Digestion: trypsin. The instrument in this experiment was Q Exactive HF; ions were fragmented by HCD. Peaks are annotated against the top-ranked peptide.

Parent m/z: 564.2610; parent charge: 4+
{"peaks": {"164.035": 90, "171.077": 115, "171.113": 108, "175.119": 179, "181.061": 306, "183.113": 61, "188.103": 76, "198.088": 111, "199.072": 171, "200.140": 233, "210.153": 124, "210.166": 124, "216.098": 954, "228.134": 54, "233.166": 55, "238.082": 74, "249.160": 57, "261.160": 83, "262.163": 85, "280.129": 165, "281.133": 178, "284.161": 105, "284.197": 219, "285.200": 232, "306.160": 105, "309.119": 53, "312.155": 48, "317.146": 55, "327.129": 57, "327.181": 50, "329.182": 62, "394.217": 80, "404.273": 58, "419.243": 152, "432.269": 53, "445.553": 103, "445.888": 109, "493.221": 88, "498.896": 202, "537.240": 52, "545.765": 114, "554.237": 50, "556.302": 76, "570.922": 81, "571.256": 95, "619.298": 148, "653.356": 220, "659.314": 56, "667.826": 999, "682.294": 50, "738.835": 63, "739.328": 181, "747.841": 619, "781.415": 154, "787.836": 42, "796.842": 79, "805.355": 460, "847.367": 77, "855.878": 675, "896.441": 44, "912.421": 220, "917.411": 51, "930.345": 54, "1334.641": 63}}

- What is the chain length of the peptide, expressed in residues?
  18 amino acid residues.

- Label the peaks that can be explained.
  175.119 y1, 306.160 y2, 419.243 y3, 556.302 y4, 653.356 y5, 327.181 y5^2, 781.415 y6, 896.441 y7, 545.765 y8^2, 619.298 y9^2, 1334.641 y10, 667.826 y10^2, 445.553 y10^3, 747.841 y11^2, 498.896 y11^3, 805.355 y12^2, 537.240 y12^3, 855.878 y13^2, 570.922 y13^3, 912.421 y14^2, 216.098 b2, 317.146 b3, 659.314 y10-NH3^2, 738.835 y11-H2O^2, 739.328 y11-NH3^2, 796.842 y12-NH3^2, 847.367 y13-NH3^2, 198.088 b2-H2O, 199.072 b2-NH3, 188.103 a2, 200.140 internal-NL-CO, 228.134 internal-NL, 329.182 internal-TNL, 554.237 internal-PFH(+57.02)D, 682.294 internal-PFH(+57.02)DQ, 445.888 y10^3 M+1, 571.256 y13^3 M+1

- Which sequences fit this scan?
  SQTNLTDC(+57.02)PFH(+57.02)DQPHLMR, very likely, 90%

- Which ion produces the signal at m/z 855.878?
  That peak, m/z 855.878, is y13^2: the last 13 residues (TDCPFHDQPHLMR), charge 2+.

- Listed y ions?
  y1, y2, y3, y4, y5, y6, y7, y8, y9, y10, y11, y12, y13 and y14.